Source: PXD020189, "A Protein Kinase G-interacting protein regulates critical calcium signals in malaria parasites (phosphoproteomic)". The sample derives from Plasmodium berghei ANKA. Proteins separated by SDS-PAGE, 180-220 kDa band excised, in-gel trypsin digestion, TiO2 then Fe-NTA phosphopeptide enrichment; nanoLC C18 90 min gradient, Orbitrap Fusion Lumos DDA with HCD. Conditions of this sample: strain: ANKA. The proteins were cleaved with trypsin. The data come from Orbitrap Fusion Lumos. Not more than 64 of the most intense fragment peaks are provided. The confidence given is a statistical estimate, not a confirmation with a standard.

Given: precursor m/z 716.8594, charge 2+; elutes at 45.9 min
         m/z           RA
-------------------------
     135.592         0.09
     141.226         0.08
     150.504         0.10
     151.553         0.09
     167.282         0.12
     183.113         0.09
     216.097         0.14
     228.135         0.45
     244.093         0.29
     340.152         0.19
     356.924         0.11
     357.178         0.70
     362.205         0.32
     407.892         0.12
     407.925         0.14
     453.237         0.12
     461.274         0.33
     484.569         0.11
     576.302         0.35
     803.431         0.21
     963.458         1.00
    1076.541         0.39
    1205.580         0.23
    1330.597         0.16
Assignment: INEIC[+57.0215]NIDVSQK, 99%
Share of listed intensity explained: 79%; Bond coverage: 7 of 11; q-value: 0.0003; Precursor neutral mass: 1431.704 Da
Peak annotations:
m/z 362.21: y3
m/z 461.27: y4
m/z 576.30: y5
m/z 803.43: y7
m/z 963.46: y8
m/z 1076.54: y9
m/z 1205.58: y10
m/z 228.14: b2
m/z 357.18: b3
m/z 340.15: b3-NH3
m/z 453.24: b4-NH3
m/z 216.10: int. SQ
m/z 244.09: int. NE